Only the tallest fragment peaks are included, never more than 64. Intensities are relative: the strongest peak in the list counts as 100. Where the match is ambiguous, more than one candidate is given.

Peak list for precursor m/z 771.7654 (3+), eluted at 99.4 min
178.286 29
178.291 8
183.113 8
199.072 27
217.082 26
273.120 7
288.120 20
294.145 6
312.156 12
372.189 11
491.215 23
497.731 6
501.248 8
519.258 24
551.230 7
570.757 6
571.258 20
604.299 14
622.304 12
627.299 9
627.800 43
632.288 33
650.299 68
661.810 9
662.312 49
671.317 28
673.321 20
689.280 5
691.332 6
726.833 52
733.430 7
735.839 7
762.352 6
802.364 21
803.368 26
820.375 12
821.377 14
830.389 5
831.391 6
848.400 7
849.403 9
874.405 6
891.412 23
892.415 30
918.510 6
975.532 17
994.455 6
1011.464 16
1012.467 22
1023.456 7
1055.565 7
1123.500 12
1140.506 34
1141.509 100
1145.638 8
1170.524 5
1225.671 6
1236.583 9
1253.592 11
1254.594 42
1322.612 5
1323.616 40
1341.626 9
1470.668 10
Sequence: LATLDDLLAEIGLGNAMSVVVAK
ID confidence: 90%
Could also be: none
Modified residues: none; Elemental formula: C102H177N25O33S; Calculated mass: 2312.2661 Da; Precursor error: +3.6 ppm; From protein: Guanosine-3',5'-bis(diphosphate) 3'-pyrophosphohydrolase (spoT, P0AG25); Residues: 517-539; Species: Escherichia coli; Observed mass: 2312.274 Da; Residues whose order the peaks leave open: L1-E10, N15-A16, M17-K23
Ion assignments: 733.430: y7, 918.510: y9, 975.532: y10, 1055.565: b10, 1145.638: y12, 1225.671: b12

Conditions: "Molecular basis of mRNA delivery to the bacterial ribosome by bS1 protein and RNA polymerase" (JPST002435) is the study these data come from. The sample is from Escherichia coli. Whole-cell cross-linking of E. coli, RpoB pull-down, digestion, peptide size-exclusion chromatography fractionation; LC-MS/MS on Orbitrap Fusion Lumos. Sample details: fraction: peptide SEC fraction 6. The proteins underwent trypsin digestion. Spectra from Orbitrap Fusion Lumos, fragmentation method HCD.